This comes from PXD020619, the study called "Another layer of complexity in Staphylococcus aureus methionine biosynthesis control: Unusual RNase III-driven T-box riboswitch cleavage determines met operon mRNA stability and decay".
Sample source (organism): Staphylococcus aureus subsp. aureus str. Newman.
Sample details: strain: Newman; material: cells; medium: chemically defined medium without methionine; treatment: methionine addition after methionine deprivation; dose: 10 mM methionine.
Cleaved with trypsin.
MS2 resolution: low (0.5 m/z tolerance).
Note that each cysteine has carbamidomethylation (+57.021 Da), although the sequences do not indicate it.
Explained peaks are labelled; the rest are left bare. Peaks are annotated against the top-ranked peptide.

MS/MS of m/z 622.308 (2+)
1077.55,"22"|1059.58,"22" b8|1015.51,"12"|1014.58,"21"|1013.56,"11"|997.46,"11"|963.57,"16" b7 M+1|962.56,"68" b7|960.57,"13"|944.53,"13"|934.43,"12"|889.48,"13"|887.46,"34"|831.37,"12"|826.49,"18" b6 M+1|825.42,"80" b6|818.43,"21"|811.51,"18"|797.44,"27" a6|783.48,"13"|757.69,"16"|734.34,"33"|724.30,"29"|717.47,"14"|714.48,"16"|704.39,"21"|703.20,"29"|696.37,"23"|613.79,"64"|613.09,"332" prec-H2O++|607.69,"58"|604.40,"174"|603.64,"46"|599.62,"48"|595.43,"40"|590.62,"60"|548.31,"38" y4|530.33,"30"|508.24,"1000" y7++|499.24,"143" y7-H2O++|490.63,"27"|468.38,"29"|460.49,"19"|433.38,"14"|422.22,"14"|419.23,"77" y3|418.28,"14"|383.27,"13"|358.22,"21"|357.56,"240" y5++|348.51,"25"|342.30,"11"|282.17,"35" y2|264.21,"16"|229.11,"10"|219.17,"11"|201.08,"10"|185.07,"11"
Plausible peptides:
1. IDWDR[Label:13C(6)15N(4)]EHPR[Label:13C(6)15N(4)] | 0.99
Calculated mass: 1242.6009 Da | Bonds covered: 6 of 8 | Protein: Putative formate dehydrogenase SAV2309 (SAV2309, Q931G2)